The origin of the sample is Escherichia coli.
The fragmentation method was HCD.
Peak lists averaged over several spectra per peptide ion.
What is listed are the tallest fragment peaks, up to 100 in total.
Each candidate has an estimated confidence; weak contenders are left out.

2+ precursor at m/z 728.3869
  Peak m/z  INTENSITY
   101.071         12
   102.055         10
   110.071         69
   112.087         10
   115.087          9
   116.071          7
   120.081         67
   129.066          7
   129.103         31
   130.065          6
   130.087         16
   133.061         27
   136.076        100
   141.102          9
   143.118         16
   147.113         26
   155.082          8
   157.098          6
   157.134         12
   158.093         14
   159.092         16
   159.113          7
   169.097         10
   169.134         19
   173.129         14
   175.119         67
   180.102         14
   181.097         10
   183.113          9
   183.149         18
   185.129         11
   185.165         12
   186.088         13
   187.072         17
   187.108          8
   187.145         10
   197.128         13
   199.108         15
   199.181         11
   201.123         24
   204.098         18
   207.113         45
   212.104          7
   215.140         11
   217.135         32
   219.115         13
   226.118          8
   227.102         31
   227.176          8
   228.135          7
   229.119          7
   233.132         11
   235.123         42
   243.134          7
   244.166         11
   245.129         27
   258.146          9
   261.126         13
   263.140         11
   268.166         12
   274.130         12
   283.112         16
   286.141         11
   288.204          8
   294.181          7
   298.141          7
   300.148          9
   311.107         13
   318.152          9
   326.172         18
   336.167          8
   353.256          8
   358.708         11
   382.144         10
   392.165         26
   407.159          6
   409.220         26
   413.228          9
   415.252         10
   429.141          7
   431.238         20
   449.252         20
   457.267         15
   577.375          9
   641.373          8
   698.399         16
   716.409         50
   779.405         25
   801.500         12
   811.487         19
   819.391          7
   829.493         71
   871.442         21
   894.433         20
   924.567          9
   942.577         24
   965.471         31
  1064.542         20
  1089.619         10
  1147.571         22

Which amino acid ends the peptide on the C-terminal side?
Asparagine, symbol N.

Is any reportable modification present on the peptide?
Yes, it bears oxidation on M10.

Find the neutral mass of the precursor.
Subtract 1.00728 from the m/z and multiply the result by 2: 1454.759 Da.

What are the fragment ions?
110.071 -> H immonium; 133.061 -> y(1); 136.076 -> Y immonium; 186.088 -> y(2)-18; 187.072 -> y(2)-17; 204.098 -> y(2); 235.123 -> b(2); 268.166 -> int(PIG); 336.167 -> b(3); 358.708 -> b(7)^2; 382.144 -> int(M[Oxidation]YA); 415.252 -> b(8)^2; 431.238 -> b(4)-18; 449.252 -> b(4); 641.373 -> b(6)-18; 698.399 -> b(7)-18; 716.409 -> b(7); 801.500 -> a(8); 811.487 -> b(8)-18; 829.493 -> b(8); 924.567 -> b(9)-18; 942.577 -> b(9); 1089.619 -> b(10)

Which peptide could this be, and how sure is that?
#1 HPTIPIGLLM[Oxidation]YAN 99%

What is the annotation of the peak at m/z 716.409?
The peak at m/z 716.409 is the ion b(7), which here means the first 7 residues (HPTIPIG), charge 1+.

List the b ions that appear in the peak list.
b2, b3, b4, b7, b8, b9 and b10.

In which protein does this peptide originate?
Tryptophan synthase alpha chain (trpA, P0A877), residues 92 to 104.

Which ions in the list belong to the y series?
y1 and y2.